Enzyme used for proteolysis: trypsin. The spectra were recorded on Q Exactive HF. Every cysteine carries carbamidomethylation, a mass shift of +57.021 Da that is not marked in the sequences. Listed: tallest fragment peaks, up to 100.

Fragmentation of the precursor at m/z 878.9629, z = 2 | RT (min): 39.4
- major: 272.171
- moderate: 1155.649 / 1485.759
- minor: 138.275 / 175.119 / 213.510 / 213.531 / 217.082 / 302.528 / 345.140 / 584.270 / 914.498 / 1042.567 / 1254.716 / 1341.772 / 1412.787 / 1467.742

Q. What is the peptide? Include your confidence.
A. SEQASVLQTALNKDPR (99%)

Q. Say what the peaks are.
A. 175.119 y1; 217.082 b2; 272.171 y2; 345.140 b3; 584.270 b6-H2O; 914.498 y8; 1042.567 y9; 1155.649 y10; 1254.716 y11; 1412.787 y13; 1467.742 b14-H2O; 1485.759 b14

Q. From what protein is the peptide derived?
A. 50S ribosomal protein L23 (rplW, A0ACD4B480, Microbacterium maritypicum), residues 2 to 17.

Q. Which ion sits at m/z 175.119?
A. The m/z 175.119 peak is y1, meaning the last residue (R), charge 1+.

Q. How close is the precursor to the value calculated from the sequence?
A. Referenced to the computed m/z of 878.9630, the error is -0.2 ppm.